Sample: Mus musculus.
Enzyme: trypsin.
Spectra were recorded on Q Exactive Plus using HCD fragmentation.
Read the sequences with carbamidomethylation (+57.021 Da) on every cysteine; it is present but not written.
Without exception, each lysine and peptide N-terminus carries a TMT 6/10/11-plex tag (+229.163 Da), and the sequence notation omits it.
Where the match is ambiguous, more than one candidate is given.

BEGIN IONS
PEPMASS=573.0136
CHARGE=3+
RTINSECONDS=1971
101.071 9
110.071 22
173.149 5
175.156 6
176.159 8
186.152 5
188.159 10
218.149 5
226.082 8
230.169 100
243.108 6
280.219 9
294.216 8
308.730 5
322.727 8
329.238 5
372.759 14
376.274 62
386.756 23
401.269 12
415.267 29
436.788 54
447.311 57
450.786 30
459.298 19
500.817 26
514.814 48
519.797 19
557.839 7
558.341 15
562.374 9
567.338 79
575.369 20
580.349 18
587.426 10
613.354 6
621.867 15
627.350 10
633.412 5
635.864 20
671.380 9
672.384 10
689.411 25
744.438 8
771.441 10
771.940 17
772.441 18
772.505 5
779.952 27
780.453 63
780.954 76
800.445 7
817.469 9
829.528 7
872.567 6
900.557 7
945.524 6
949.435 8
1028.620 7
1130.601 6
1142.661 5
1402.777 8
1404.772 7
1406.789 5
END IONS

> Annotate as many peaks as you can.
- intact tag, 230.169
- prec-17^3+, 567.338
- y1, 376.274
- y2, 447.311
- b6^2+, 514.814
- b5^2+, 450.786
- b4^2+, 415.267
- y4, 689.411
- b3^2+, 386.756
- y3, 575.369
- b8^2+, 635.864
- y3-17, 558.341
- b1, 587.426
- y4-17, 672.384
- b8-17^2+, 627.350
- y5, 817.469
- imm. Q, 101.071
- b9^2+, 671.380
- b1^2+, 294.216
- b2^2+, 322.727
- b4, 829.528
- b6, 1028.620
- y5-17, 800.445
- b5, 900.557
- a5, 872.567
- int QN, 243.108
- y9, 1130.601
- y7, 945.524
- b7, 1142.661
- b3, 772.505

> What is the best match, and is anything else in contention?
KGQGAQNQAK
Match probability: 99%

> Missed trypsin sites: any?
1, namely after K1.

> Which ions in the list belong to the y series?
y1, y2, y3, y4, y5, y7 and y9.

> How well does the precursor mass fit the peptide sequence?
m/z calculated: 573.0156. Resulting error: -3.6 ppm.

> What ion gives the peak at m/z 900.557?
Peak at m/z 900.557, assigned b5: the first 5 residues (KGQGA), charge 1+.